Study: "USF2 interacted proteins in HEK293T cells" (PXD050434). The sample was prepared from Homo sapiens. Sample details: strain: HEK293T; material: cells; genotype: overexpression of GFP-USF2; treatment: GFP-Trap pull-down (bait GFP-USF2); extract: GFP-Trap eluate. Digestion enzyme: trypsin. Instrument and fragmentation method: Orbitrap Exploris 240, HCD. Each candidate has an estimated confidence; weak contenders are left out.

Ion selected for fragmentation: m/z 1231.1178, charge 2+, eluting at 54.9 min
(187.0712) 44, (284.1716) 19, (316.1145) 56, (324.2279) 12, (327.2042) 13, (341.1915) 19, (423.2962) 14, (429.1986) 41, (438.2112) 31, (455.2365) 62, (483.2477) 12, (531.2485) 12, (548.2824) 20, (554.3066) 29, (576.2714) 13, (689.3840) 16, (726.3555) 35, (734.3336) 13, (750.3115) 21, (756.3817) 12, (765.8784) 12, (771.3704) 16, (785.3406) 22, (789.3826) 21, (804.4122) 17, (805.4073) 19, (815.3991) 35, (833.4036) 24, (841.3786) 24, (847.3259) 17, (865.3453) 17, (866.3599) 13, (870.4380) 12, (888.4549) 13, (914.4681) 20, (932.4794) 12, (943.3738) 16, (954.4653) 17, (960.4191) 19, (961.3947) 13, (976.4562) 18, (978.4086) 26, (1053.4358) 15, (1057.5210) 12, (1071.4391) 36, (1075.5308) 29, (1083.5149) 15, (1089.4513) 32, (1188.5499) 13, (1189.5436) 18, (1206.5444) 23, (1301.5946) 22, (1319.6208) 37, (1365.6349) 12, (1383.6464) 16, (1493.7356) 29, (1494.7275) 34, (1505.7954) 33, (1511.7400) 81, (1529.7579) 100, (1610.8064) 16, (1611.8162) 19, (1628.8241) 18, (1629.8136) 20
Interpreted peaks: no assignments
Best match: unidentified